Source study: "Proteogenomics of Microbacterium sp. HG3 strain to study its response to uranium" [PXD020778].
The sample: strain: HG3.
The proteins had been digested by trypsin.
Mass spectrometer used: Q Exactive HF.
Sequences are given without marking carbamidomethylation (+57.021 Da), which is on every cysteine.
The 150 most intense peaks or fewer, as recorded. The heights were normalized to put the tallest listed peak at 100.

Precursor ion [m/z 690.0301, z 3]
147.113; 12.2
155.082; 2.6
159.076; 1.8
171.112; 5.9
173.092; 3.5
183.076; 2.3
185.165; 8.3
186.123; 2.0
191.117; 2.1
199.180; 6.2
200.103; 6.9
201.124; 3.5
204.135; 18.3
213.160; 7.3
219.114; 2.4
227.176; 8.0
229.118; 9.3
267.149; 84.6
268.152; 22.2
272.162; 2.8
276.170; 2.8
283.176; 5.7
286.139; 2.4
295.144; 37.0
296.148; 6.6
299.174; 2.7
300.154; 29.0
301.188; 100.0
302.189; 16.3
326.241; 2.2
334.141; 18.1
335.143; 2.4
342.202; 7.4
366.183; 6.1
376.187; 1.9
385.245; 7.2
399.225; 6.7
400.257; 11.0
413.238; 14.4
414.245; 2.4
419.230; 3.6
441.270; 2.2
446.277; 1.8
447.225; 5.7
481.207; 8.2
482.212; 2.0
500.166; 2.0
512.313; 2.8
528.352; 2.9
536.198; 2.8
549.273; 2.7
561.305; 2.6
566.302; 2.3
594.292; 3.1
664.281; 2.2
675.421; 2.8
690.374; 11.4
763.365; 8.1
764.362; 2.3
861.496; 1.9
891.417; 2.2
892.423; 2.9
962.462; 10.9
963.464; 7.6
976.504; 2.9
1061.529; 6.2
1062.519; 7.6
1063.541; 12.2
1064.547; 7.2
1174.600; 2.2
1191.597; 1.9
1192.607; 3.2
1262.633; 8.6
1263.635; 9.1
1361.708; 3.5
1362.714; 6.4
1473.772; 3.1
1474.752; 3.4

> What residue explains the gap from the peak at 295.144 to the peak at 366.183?
The residue mass of alanine (A) is 71.037, which matches the gap of 71.039.

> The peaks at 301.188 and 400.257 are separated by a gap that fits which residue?
Observed difference: 99.069. Matching residue: valine (V). Residue mass: 99.068.

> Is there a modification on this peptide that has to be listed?
No, none.

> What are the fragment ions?
y3 301.19; a2 267.15; b2 295.14; ADL internal 300.15; a2 13C 268.15; y2 204.14; FAD internal 334.14; y3 13C 302.19; ADLI internal 413.24; y10 1063.54; y1 147.11; y4 400.26; DL internal 229.12; y12 13C 1263.64; y12 1262.63; IV-CO internal 185.17; b4 481.21; LI internal 227.18; DLI internal 342.20; IV internal 213.16; y10 13C 1064.55; AQ internal 200.10; b2 13C 296.15; LI-CO internal 199.18; b3 366.18; VA internal 171.11; FADL internal 447.23; y3-H2O 283.18; y13 1361.71; DL-CO internal 201.12; b5 594.29; y9 976.50; y5 528.35; FK internal 276.17; y6 675.42; VAQ internal 299.17; PG internal 155.08; ADLI internal 13C 414.25; FAD internal 13C 335.14; FA internal 219.11; a5 566.30; DLIV internal 441.27; FA-CO internal 191.12; y2-H2O 186.12; b4 13C 482.21; y11 1191.60; y8 861.50; AFKV internal 446.28

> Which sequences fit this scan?
FFADLIVAQSDDAFKVPGK
Probability correct: 0.99